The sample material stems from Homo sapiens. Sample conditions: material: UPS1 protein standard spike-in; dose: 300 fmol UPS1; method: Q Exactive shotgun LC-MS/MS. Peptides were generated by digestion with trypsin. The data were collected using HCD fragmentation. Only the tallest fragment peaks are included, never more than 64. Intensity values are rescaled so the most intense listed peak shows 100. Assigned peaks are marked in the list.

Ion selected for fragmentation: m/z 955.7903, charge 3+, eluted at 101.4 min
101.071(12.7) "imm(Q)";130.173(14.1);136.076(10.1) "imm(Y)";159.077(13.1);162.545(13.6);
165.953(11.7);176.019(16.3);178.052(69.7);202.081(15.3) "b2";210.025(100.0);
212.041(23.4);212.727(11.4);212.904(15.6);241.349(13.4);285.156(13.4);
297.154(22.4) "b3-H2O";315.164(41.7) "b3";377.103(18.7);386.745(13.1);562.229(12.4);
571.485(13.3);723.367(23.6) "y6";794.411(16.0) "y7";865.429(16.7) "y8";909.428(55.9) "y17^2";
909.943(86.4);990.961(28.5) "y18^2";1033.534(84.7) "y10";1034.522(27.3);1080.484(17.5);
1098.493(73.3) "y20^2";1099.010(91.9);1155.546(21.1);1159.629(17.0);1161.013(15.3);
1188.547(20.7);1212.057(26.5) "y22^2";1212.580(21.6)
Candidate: NSLQNLSQYPMMRGPDPAAAPYSTQK
Match probability: 0.90
Other possibilities: none in contention
PTMs: none | Formula: C123H193N35O40S2 | Error: -3.3 ppm | Protein: Protein ITPRID2 (ITPRID2, P28290) | Location: 922-947 | Protein's organism: Homo sapiens | Residues whose order the peaks leave open: N1-S2, N5-L6, S7-Q8, P10-D16, P17-A18, P21-K26